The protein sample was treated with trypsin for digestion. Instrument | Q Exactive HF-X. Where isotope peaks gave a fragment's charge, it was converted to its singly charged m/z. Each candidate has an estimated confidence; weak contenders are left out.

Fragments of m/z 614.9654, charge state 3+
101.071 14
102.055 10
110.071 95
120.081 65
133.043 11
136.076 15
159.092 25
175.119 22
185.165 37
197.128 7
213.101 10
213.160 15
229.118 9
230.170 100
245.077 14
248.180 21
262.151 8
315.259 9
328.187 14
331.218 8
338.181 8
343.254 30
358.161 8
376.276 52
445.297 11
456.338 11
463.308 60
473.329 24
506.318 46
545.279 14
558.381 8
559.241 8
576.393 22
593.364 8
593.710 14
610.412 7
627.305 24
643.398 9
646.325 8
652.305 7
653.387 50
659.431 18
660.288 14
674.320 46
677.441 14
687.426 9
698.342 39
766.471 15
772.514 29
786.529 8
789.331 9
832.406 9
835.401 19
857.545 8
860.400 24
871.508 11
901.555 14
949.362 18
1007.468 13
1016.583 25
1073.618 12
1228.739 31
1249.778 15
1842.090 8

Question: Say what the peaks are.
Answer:
m/z 175.119: y1 +R
m/z 262.151: y2 +S
m/z 559.241: y4 +C(+57.02)H
m/z 660.288: y5 +T
m/z 789.331: y6 +E
m/z 949.362: y7 +C(+57.02)
m/z 343.254: b1 +(+229.16)-L
m/z 506.318: b2 +Y
m/z 653.387: b3 +F
m/z 766.471: b4 +L
m/z 315.259: a1
m/z 101.071: immonium Q
m/z 102.055: immonium E
m/z 110.071: immonium H
m/z 120.081: immonium F
m/z 133.043: immonium C(cam)
m/z 136.076: immonium Y
m/z 230.170: cleaved tag

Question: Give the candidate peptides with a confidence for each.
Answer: (+229.16)-LYFLQC(+57.02)ETC(+57.02)HSR
Confidence in the match: 99%